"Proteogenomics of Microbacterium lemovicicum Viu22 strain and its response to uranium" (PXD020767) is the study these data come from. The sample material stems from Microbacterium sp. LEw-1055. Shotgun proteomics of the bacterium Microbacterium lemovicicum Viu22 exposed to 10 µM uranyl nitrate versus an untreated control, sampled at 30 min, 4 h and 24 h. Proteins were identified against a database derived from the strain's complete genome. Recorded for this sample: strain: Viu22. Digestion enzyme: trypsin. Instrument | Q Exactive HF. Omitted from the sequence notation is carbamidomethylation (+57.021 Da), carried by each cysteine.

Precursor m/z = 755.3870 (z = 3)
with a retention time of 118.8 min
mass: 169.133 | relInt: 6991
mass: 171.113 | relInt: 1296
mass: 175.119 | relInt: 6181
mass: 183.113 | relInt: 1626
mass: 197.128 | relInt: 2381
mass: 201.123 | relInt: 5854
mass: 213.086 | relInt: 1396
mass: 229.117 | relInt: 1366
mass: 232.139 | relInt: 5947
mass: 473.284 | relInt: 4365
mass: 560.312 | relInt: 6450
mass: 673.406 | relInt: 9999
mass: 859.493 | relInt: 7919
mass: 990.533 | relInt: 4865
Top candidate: EVGDTTTLADTAVMSVISAQVR
Estimated confidence: 90%
Lower-ranked matches: n/a
Molecular formula: C94H162N26O36S; Calculated monoisotopic mass: 2263.1366 Da; Intensity explained: 57%; Bonds covered: 6 of 21; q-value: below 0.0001; Observed mass: 2263.139 Da; Residues the ladder does not order: E1-V2, G3-V13, S15-I17, A19-V21
Explained peaks:
175.119 → y1
473.284 → y4
560.312 → y5
859.493 → y8
990.533 → y9
229.117 → b2
201.123 → a2
171.113 → int(AV)